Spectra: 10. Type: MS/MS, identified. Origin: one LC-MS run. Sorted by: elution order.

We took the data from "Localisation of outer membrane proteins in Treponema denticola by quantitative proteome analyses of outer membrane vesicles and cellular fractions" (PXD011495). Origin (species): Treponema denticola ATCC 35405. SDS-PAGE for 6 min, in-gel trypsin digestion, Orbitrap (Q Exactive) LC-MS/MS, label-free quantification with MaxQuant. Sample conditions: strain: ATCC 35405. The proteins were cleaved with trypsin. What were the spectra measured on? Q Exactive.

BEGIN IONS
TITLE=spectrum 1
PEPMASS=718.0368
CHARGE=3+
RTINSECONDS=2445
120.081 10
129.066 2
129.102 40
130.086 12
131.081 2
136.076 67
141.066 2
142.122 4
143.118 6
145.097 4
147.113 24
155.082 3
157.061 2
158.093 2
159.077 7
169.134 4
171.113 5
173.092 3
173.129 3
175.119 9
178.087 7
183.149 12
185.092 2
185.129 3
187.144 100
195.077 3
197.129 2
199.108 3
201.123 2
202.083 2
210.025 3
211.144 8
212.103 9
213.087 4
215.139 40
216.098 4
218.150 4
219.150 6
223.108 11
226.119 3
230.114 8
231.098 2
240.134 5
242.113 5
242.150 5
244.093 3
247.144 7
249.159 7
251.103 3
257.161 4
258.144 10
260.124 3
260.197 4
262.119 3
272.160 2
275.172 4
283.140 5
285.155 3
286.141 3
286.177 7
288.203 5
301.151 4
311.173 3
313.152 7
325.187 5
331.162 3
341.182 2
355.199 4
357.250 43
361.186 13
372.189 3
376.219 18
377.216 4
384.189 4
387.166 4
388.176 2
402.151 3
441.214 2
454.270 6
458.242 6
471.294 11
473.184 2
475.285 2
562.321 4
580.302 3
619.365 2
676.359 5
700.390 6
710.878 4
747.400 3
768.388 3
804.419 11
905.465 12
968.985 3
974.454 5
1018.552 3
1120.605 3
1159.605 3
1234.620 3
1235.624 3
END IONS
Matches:
  TLASATADGKDTITGANSVTQK isolated at M+2 (prob. 99%)
Fragment ions: 129.102 [y1-H2O], 130.086 [y1-NH3], 147.113 [y1], 187.144 [a2], 197.129 [b2-H2O], 212.103 [int. ASA-H2O], 215.139 [b2], 230.114 [int. ASA], 242.113 [int. SAT-H2O], 244.093 [int. ADG], 257.161 [y2-H2O], 258.144 [y2-NH3], 260.124 [int. SAT], 272.160 [int. LAS], 275.172 [y2], 286.177 [b3], 301.151 [int. DGK], 331.162 [int. ASAT], 355.199 [b4-H2O], 372.189 [int. ADGK], 376.219 [y3], 475.285 [y4], 562.321 [y5], 676.359 [y6], 747.400 [y7], 804.419 [y8], 905.465 [y9], 1018.552 [y10], 1234.620 [y12], 1235.624 [y12 iso1]

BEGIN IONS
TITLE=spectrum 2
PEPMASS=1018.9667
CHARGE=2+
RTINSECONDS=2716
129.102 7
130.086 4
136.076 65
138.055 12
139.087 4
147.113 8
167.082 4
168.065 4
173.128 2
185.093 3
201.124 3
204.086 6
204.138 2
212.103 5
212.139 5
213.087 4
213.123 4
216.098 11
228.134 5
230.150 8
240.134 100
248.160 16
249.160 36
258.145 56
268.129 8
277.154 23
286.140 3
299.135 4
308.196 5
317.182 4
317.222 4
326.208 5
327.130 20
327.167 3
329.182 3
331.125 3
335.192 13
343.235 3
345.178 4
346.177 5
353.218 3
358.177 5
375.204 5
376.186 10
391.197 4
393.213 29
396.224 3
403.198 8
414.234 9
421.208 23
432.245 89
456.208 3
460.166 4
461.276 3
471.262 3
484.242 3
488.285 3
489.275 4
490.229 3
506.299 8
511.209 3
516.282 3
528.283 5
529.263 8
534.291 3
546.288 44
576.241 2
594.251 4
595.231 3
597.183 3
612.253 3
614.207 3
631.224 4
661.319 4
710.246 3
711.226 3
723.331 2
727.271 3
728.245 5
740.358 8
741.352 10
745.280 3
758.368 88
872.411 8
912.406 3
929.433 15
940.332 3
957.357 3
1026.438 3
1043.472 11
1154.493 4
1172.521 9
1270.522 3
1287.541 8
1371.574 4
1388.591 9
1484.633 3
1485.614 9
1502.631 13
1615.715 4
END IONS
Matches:
  GSLYINTDENGNPDNPSTK isolated at M+1 (prob. 99%)
Fragment ions: 129.102 [y1-H2O], 130.086 [y1-NH3], 136.076 [immonium Y], 147.113 [y1], 167.082 [int. PS-H2O], 173.128 [int. SL-CO], 185.093 [int. PS], 201.124 [int. SL], 212.103 [int. NP], 213.087 [int. PD], 216.098 [int. NT], 228.134 [int. IN], 230.150 [a3], 240.134 [b3-H2O], 248.160 [y2], 249.160 [int. LY-CO], 258.145 [b3], 268.129 [int. PST-H2O], 277.154 [int. LY], 286.140 [int. PST], 299.135 [int. NPS], 317.182 [y3-H2O], 327.130 [int. NPD], 329.182 [int. INT], 331.125 [int. NTD], 335.192 [y3], 391.197 [int. YIN], 393.213 [a4], 403.198 [b4-H2O], 414.234 [y4-H2O], 421.208 [b4], 432.245 [y4], 460.166 [int. NTDE], 506.299 [a5], 516.282 [b5-H2O], 528.283 [y5-H2O], 529.263 [y5-NH3], 534.291 [b5], 546.288 [y5], 661.319 [y6], 740.358 [y7-H2O], 758.368 [y7], 872.411 [y8], 912.406 [y9-NH3], 929.433 [y9], 1043.472 [y10], 1172.521 [y11], 1270.522 [y12-NH3], 1287.541 [y12], 1371.574 [y13-NH3], 1388.591 [y13], 1484.633 [y14-H2O], 1485.614 [y14-NH3], 1502.631 [y14], 1615.715 [y15]

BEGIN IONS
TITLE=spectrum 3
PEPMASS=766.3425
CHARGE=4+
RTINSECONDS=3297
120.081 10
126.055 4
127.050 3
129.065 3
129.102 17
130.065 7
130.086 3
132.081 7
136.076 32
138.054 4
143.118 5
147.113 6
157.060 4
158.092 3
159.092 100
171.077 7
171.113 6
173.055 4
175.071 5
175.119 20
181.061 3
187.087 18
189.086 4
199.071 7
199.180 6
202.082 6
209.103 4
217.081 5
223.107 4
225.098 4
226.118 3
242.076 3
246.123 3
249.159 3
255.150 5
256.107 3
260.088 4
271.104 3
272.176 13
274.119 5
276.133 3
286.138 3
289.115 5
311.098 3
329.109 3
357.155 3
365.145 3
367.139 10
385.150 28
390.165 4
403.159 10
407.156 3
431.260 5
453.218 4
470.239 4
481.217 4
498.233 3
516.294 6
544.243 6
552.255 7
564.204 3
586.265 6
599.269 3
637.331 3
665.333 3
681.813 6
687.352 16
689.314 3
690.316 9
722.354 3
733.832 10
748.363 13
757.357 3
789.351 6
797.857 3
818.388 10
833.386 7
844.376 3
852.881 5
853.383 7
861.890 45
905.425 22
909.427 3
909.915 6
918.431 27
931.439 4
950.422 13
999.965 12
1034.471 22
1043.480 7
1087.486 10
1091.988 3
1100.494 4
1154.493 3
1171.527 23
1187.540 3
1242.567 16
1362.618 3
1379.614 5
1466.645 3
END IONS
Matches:
  ESWIGDSSNSYLGAQSHAHESMGNGGNLR isolated at M+1 (prob. 99%)
Fragment ions: 129.065 [int. GA], 136.076 [immonium Y], 143.118 [int. IG-CO], 157.060 [int. SS-H2O], 158.092 [y1-NH3], 159.092 [immonium W], 171.113 [int. IG], 173.055 [int. GD], 175.071 [int. SS], 175.119 [y1], 189.086 [a2], 199.071 [b2-H2O], 202.082 [int. SN], 209.103 [int. HA], 217.081 [b2], 225.098 [int. SH], 242.076 [int. GDS-H2O], 246.123 [int. SW-CO], 256.107 [int. SW-H2O], 260.088 [int. GDS], 271.104 [int. SSN-H2O], 274.119 [int. SW], 286.138 [int. IGD], 289.115 [int. SSN], 365.145 [int. NSY], 385.150 [b3-H2O], 403.159 [b3], 453.218 [y9++], 498.233 [b4-H2O], 516.294 [y5], 586.265 [y11++], 681.813 [y13-NH3++], 687.352 [y7], 690.316 [y13++], 733.832 [y14++], 789.351 [y15-NH3++], 797.857 [y15++], 818.388 [y8], 833.386 [y16++], 852.881 [y17-H2O++], 853.383 [y17-NH3++], 861.890 [y17++], 905.425 [y9], 909.427 [y18-H2O++], 909.915 [y18-NH3++], 918.431 [y18++], 999.965 [y19++], 1034.471 [y10], 1043.480 [y20++], 1091.988 [y21-NH3++], 1100.494 [y21++], 1154.493 [y11-NH3], 1171.527 [y11], 1187.540 [y23++], 1242.567 [y12], 1362.618 [y13-NH3], 1379.614 [y13], 1466.645 [y14]

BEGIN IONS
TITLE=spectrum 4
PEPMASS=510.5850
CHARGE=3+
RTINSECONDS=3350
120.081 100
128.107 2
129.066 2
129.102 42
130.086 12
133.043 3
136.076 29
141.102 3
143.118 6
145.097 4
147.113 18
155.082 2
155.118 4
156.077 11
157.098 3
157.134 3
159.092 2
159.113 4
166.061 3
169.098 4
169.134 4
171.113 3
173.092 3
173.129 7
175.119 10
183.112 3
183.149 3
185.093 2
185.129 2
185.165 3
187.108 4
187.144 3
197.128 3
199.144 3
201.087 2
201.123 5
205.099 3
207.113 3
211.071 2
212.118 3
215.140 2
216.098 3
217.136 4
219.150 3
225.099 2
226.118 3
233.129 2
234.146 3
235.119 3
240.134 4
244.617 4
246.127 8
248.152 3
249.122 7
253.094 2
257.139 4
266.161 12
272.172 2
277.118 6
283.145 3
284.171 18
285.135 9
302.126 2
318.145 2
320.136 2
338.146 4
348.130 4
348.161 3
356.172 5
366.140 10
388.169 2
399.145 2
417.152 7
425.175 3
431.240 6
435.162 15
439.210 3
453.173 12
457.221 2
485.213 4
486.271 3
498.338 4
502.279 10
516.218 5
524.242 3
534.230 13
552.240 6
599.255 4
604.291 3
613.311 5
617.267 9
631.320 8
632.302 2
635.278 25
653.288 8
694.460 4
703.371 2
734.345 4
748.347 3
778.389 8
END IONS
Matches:
  [Acetyl]-EGHSVTVFEAFHK (prob. 85%)
  none of these (prob. 15%)
Fragment ions: 120.081 [immonium F], 129.102 [y1-H2O], 130.086 [y1-NH3], 147.113 [y1], 159.113 [int. SV-CO], 169.098 [int. SV-H2O], 173.129 [int. VT-CO], 183.112 [int. VT-H2O], 187.108 [int. SV], 201.087 [a2], 201.123 [int. VT], 211.071 [b2-H2O], 225.099 [int. HS], 249.122 [int. FE-CO], 257.139 [int. FH-CO], 266.161 [y2-H2O], 277.118 [int. FE], 284.171 [y2], 285.135 [int. FH], 318.145 [b6-H2O++], 338.146 [a3], 348.130 [b3-H2O], 356.172 [int. AFH], 366.140 [b3], 425.175 [a4], 431.240 [y3], 435.162 [b4-H2O], 453.173 [b4], 485.213 [int. EAFH], 502.279 [y4], 534.230 [b5-H2O], 552.240 [b5], 613.311 [y5-H2O], 631.320 [y5], 635.278 [b6-H2O], 653.288 [b6], 734.345 [b7-H2O], 778.389 [y6]

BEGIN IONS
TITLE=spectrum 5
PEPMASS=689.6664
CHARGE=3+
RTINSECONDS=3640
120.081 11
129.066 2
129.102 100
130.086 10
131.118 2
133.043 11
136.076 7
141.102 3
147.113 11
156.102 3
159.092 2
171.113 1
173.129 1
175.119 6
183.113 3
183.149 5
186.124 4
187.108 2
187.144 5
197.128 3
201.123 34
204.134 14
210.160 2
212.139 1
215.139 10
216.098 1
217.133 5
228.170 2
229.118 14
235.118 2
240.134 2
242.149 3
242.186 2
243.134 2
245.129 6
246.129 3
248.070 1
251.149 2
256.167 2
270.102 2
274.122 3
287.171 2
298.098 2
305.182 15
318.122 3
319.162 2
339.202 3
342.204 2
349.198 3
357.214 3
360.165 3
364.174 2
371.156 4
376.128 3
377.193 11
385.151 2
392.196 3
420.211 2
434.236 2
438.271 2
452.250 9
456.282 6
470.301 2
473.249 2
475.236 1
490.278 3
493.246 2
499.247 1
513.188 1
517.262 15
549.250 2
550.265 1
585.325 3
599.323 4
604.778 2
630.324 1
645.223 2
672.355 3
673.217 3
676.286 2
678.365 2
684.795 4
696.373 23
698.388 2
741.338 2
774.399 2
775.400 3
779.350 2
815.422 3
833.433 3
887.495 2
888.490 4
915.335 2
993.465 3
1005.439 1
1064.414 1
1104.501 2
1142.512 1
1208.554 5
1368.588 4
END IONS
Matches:
  DIKVEIC[Carbamidomethyl]SQC[Carbamidomethyl]HPFFTGK isolated at M+1 (prob. 99%)
Fragment ions: 120.081 [immonium F], 129.102 [y1-H2O], 130.086 [y1-NH3], 133.043 [immonium C(cam)], 147.113 [y1], 186.124 [y2-H2O], 187.108 [y2-NH3], 201.123 [a2], 204.134 [y2], 229.118 [b2], 287.171 [y3-H2O], 305.182 [y3], 339.202 [b3-H2O], 342.204 [int. VEI], 357.214 [b3], 376.128 [int. C[Carbamidomethyl]SQ], 392.196 [int. PFF], 434.236 [y4-H2O], 438.271 [b4-H2O], 452.250 [y4], 456.282 [b4], 470.301 [int. IKVE], 493.246 [int. PFFT], 513.188 [int. SQC[Carbamidomethyl]H], 550.265 [int. PFFTG], 585.325 [b5], 599.323 [y5], 604.778 [y10++], 676.286 [y11-NH3++], 678.365 [y6-H2O], 684.795 [y11++], 696.373 [y6], 741.338 [y12++], 815.422 [y7-H2O], 833.433 [y7], 993.465 [y8], 1104.501 [y9-NH3], 1208.554 [y10], 1368.588 [y11]

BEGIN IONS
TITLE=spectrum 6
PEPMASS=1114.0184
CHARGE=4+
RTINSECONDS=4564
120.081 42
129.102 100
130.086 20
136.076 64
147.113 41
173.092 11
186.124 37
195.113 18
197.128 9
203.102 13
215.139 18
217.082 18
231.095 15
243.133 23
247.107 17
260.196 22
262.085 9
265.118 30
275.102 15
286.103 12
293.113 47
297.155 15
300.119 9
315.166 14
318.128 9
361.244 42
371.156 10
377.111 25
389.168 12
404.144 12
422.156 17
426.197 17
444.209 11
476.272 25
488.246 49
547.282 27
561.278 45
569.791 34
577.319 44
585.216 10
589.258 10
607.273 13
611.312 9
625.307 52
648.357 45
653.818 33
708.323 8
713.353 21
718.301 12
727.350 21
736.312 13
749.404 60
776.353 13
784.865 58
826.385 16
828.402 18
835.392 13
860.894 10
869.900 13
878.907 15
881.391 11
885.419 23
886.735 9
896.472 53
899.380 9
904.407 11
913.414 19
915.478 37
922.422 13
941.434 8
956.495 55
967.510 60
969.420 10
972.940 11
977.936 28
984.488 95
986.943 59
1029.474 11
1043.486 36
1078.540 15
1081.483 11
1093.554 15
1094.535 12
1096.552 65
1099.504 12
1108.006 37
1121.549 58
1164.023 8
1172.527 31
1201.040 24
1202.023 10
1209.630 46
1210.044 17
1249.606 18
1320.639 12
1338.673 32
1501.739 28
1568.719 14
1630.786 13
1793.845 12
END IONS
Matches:
  TETRPGWGVHQGFDTSSELEEGKEYEYEIEAFTATDTLK isolated at M+2 (prob. 99%)
Fragment ions: 120.081 [immonium F], 129.102 [y1-H2O], 130.086 [y1-NH3], 136.076 [immonium Y], 147.113 [y1], 173.092 [int. TA], 186.124 [int. GK], 197.128 [int. TL-H2O], 203.102 [a2], 215.139 [int. TL], 217.082 [int. DT], 231.095 [b2], 243.133 [int. EL], 260.196 [y2], 265.118 [int. EY-CO], 275.102 [int. EY-H2O], 293.113 [int. EY], 297.155 [int. EGK-H2O], 300.119 [int. TDT-H2O], 315.166 [int. EGK], 318.128 [int. TDT], 361.244 [y3], 389.168 [int. TATD], 404.144 [int. EYE-H2O], 422.156 [int. EYE], 444.209 [int. EEGK], 476.272 [y4], 488.246 [b4], 561.278 [b10++], 577.319 [y5], 585.216 [int. EYEY], 625.307 [b11++], 648.357 [y6], 653.818 [b12++], 727.350 [b13++], 749.404 [y7], 776.353 [b14-NH3++], 784.865 [b14++], 826.385 [b15-H2O++], 828.402 [b7], 835.392 [b15++], 869.900 [b16-H2O++], 878.907 [b16++], 885.419 [b8], 886.735 [b24+++], 896.472 [y8], 913.414 [b17-H2O++], 922.422 [b17++], 956.495 [a9], 967.510 [y9], 977.936 [b18-H2O++], 984.488 [b9], 986.943 [b18++], 1043.486 [b19++], 1078.540 [y10-H2O], 1081.483 [b28+++], 1093.554 [a10], 1096.552 [y10], 1108.006 [b20++], 1121.549 [b10], 1164.023 [b21-NH3++], 1172.527 [b21++], 1201.040 [b22++], 1209.630 [y11], 1249.606 [b11], 1338.673 [y12], 1501.739 [y13], 1568.719 [b14], 1630.786 [y14], 1793.845 [y15]

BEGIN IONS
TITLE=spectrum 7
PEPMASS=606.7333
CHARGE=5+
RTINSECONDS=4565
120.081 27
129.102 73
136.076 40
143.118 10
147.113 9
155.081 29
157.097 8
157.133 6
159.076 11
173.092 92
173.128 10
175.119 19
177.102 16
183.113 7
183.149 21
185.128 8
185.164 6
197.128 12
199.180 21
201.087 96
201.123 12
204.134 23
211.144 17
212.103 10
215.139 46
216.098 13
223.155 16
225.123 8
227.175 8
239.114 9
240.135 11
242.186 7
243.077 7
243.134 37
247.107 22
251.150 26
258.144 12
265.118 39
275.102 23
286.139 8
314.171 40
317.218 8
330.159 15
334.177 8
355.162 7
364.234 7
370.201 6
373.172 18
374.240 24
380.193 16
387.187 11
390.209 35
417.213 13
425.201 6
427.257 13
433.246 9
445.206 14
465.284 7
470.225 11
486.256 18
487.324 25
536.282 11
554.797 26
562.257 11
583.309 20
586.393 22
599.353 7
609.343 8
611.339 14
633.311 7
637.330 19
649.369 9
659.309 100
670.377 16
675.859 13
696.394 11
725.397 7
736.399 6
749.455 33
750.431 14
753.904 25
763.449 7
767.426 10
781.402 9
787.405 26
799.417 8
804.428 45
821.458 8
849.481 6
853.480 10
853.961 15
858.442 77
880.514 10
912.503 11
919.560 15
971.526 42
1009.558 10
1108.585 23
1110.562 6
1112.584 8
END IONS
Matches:
  AELEALIKEDPLVTGVELHIAKPGDNTR isolated at M+1 (prob. 99%)
Fragment ions: 173.092 [a2], 175.119 [y1], 201.087 [b2], 240.135 [int. VTG-H2O], 258.144 [int. VTG], 286.139 [int. GVE], 314.171 [b3], 330.159 [y6++], 355.162 [int. KED-H2O], 364.234 [int. LHI], 370.201 [y10+++], 373.172 [int. KED], 380.193 [int. ELH], 387.187 [int. TGVE], 390.209 [y3], 425.201 [b4-H2O], 427.257 [int. LEAL], 470.225 [int. KEDP], 486.256 [int. IKED], 554.797 [y10++], 562.257 [y5], 611.339 [y11++], 659.309 [y6], 675.859 [y12++], 725.397 [y13++], 753.904 [y14++], 787.405 [y7], 804.428 [y15++], 853.961 [y16++], 858.442 [y8], 971.526 [y9], 1108.585 [y10], 1112.584 [b10]

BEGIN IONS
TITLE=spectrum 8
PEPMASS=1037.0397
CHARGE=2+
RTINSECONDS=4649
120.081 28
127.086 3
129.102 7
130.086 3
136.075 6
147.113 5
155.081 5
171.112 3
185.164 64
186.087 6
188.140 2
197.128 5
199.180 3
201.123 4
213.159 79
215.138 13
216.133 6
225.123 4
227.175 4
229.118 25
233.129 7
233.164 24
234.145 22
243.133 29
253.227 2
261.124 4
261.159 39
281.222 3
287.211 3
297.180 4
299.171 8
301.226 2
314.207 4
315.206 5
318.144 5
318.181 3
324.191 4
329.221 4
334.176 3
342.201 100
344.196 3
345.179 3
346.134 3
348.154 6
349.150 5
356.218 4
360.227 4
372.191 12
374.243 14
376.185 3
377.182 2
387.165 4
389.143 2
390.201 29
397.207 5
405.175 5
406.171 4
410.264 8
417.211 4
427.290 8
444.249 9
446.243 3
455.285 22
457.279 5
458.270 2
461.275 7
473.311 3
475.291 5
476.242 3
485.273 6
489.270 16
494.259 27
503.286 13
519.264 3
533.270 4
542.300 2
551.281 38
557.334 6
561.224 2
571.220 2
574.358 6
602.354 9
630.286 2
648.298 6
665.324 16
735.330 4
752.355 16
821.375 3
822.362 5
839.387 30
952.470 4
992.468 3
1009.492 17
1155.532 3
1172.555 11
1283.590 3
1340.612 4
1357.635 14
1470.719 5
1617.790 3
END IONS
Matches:
  IVELFLGQYGISSNGPYSK isolated at M+1 (prob. 99%)
Fragment ions: 120.081 [immonium F], 127.086 [int. GP-CO], 129.102 [y1-H2O], 130.086 [y1-NH3], 136.075 [immonium Y], 147.113 [y1], 155.081 [int. GP], 171.112 [int. LG], 185.164 [a2], 186.087 [int. GQ], 201.123 [int. IS], 213.159 [b2], 215.138 [int. EL-CO], 216.133 [y2-H2O], 225.123 [int. EL-H2O], 229.118 [int. VE], 233.129 [int. PY-CO], 233.164 [int. LF-CO], 234.145 [y2], 243.133 [int. EL], 261.124 [int. PY], 261.159 [int. LF], 299.171 [int. LGQ], 314.207 [a3], 318.144 [int. GPY], 318.181 [int. FLG], 324.191 [b3-H2O], 334.176 [int. YGI], 342.201 [b3], 345.179 [int. GISS], 346.134 [int. SSNG], 348.154 [int. PYS], 349.150 [int. GQY], 372.191 [int. ELF-H2O], 374.243 [int. LFL], 390.201 [int. ELF], 397.207 [y3], 405.175 [int. GPYS], 406.171 [int. GQYG], 427.290 [a4], 455.285 [b4], 489.270 [int. VELF], 494.259 [y4], 503.286 [int. ELFL], 533.270 [y5-H2O], 551.281 [y5], 574.358 [a5], 602.354 [b5], 648.298 [y6-NH3], 665.324 [y6], 735.330 [y7-NH3], 752.355 [y7], 821.375 [y8-H2O], 822.362 [y8-NH3], 839.387 [y8], 952.470 [y9], 992.468 [y10-NH3], 1009.492 [y10], 1155.532 [y11-NH3], 1172.555 [y11], 1283.590 [y12-NH3], 1340.612 [y13-NH3], 1357.635 [y13], 1470.719 [y14], 1617.790 [y15]

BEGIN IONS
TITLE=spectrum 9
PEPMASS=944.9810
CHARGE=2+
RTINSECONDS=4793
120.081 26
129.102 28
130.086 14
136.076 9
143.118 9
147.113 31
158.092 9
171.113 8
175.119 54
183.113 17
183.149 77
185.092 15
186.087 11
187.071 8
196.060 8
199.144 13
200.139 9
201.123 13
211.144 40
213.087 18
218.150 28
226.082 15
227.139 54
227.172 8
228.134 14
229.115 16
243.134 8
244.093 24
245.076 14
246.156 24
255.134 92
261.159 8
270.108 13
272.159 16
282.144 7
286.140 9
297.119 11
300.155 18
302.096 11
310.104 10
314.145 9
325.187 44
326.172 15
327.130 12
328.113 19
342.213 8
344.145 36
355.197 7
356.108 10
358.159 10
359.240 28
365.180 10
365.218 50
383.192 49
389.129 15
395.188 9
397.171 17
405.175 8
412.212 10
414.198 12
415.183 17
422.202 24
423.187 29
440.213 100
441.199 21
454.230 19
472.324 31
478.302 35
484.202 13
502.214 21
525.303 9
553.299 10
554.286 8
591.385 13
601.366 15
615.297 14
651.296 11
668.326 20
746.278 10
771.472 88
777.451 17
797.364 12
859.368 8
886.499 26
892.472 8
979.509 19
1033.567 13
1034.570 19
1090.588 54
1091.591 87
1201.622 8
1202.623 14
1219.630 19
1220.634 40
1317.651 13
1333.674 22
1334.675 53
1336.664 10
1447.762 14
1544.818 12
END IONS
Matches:
  IDDPLNEGFDGLEILAR isolated at M+2 (prob. 99%)
Fragment ions: 120.081 [immonium F], 158.092 [y1-NH3], 175.119 [y1], 201.123 [a2], 229.115 [b2], 246.156 [y2], 282.144 [int. GLE-H2O], 286.140 [int. DGL], 300.155 [int. GLE], 325.187 [int. PLN], 326.172 [int. DPL], 328.113 [int. DDP], 342.213 [y3-NH3], 344.145 [b3], 359.240 [y3], 414.198 [int. LNEG], 415.183 [int. DGLE], 423.187 [b4-H2O], 440.213 [int. DPLN], 441.199 [b4], 454.230 [int. PLNE], 472.324 [y4], 554.286 [b5], 601.366 [y5], 651.296 [b6-NH3], 668.326 [b6], 771.472 [y7], 797.364 [b7], 886.499 [y8], 1033.567 [y9], 1034.570 [y9 iso1], 1090.588 [y10], 1091.591 [y10 iso1], 1201.622 [y11-H2O], 1202.623 [y11-H2O iso1], 1219.630 [y11], 1220.634 [y11 iso1], 1333.674 [y12], 1334.675 [y12 iso1]

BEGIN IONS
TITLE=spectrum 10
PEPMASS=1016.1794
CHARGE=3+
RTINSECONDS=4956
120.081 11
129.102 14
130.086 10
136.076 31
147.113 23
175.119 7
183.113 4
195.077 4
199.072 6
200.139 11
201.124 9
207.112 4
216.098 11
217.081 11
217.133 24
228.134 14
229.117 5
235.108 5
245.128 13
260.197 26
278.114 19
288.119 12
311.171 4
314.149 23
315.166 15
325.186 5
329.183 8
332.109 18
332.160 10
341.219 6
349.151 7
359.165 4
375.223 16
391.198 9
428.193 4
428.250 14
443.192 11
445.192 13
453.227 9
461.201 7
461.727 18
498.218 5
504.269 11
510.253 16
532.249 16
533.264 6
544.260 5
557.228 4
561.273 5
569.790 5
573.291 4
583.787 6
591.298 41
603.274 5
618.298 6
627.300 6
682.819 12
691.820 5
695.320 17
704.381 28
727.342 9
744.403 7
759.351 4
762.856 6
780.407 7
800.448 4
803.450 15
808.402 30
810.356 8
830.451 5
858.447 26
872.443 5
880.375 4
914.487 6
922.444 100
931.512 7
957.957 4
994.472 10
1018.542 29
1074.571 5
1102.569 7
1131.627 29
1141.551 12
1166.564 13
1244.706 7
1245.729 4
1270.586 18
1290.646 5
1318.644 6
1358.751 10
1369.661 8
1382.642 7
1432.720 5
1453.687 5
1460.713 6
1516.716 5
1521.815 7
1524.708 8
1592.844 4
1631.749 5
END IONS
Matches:
  M[Oxidation]RVEYINPFSEAAYNILSQVLSEDIK isolated at M+1 (prob. 99%)
Fragment ions: 120.081 [immonium F], 129.102 [y1-H2O], 130.086 [y1-NH3], 136.076 [immonium Y], 147.113 [y1], 183.113 [int. LS-H2O], 199.072 [int. SE-H2O], 200.139 [int. IN-CO], 201.124 [int. LS], 207.112 [int. FS-CO], 216.098 [int. SQ], 217.081 [int. SE], 217.133 [int. PF-CO], 228.134 [int. IN], 229.117 [int. VE], 235.108 [int. FS], 245.128 [int. PF], 260.197 [y2], 278.114 [int. YN], 288.119 [int. SEA], 311.171 [int. LSQ-H2O], 314.149 [int. PFS-H2O], 315.166 [int. SQV], 325.186 [int. INP], 329.183 [int. LSQ], 332.109 [int. SED], 332.160 [int. PFS], 341.219 [int. NIL], 349.151 [int. AYN], 375.223 [y3], 391.198 [int. YIN], 428.250 [int. NILS], 445.192 [int. LSED], 461.201 [int. PFSE], 461.727 [b7++], 504.269 [y4], 510.253 [b8++], 532.249 [b4], 573.291 [y5-H2O], 583.787 [b9++], 591.298 [y5], 603.274 [int. PFSEAA], 618.298 [b10-H2O++], 627.300 [b10++], 682.819 [b11-H2O++], 691.820 [b11++], 695.320 [b5], 704.381 [y6], 727.342 [b12++], 744.403 [b6-CH4SO], 762.856 [b13++], 780.407 [a6], 803.450 [y7], 808.402 [b6], 858.447 [b7-CH4SO], 914.487 [y8-NH3], 922.444 [b7], 931.512 [y8], 957.957 [b16++], 1018.542 [y9], 1102.569 [b9-CH4SO], 1131.627 [y10], 1166.564 [b9], 1244.706 [y11], 1318.644 [b11-CH4SO], 1358.751 [y12], 1382.642 [b11], 1453.687 [b12], 1460.713 [b13-CH4SO], 1521.815 [y13], 1524.708 [b13], 1592.844 [y14]